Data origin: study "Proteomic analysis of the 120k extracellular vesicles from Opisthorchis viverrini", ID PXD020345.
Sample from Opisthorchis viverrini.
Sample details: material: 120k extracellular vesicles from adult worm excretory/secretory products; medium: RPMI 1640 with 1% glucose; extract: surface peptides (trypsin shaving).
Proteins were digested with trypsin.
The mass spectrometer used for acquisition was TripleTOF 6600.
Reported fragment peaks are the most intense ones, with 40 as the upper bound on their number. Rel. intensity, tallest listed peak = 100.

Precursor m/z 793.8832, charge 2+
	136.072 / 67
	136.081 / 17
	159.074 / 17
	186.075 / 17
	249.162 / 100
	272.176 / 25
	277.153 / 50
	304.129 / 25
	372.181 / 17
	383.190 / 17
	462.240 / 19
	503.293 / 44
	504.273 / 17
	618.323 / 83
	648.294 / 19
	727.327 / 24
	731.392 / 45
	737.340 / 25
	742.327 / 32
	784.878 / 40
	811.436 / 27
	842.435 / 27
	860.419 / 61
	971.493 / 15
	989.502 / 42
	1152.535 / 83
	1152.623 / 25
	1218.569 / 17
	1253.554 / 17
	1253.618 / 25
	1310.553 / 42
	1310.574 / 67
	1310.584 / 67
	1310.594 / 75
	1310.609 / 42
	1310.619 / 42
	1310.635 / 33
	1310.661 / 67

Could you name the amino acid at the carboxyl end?
Arginine [R].

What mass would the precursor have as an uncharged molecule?
1585.752 Da, which is the difference m/z − 1.00728 multiplied by 2.

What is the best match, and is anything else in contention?
LYGTYEELDSQLR, 99%

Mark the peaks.
- 503.293: y4+
- 618.323: y5+
- 731.392: y6+
- 989.502: y8+
- 1152.535: y9+
- 1253.618: y10+
- 1310.619: y11+
- 737.340: y12++
- 277.153: b2+
- 727.327: b6+
- 842.435: y7-H2O+
- 971.493: y8-H2O+
- 249.162: a2+
- 784.878: prec-H2O++
- 159.074: int(GT)

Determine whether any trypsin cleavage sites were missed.
The peptide contains none.